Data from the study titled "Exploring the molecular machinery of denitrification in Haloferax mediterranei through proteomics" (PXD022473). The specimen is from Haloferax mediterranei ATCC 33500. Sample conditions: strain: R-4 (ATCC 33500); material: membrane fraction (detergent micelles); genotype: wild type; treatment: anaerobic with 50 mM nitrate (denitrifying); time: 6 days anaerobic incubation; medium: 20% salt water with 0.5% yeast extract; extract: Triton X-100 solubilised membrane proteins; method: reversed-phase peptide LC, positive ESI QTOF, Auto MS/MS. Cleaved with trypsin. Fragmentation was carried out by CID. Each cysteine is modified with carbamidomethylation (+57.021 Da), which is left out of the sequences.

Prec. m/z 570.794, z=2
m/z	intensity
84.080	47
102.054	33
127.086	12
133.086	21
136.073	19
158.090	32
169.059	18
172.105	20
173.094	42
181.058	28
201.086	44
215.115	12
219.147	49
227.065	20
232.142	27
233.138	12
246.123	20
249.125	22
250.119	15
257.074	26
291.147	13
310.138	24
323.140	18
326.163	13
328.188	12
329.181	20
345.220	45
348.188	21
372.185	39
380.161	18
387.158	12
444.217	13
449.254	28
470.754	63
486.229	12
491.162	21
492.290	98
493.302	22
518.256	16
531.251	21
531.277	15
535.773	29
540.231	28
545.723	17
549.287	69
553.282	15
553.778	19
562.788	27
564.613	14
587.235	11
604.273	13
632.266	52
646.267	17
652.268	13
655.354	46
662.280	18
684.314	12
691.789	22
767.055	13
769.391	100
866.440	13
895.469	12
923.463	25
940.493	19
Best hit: AEK[Carbamyl]NYFLGR (90%)
Modified residues: carbamylation on K3; Chemical formula: C51H77N15O15; Calculated monoisotopic mass: 1139.5724 Da; Explained intensity: 43%; Species: Haloferax mediterranei; Measured neutral mass: 1139.573 Da
What each peak is:
y2	232.14
y3	345.22
y4	492.29
y5	655.35
y5++	328.19
y6	769.39
y7	940.49
y7++	470.75
b2	201.09
b3	372.19
b4	486.23
y1-NH3	158.09
y2-NH3	215.12
y7-NH3	923.46
b5-NH3	632.27
a2	173.09
imm(E)	102.05
imm(Y)	136.07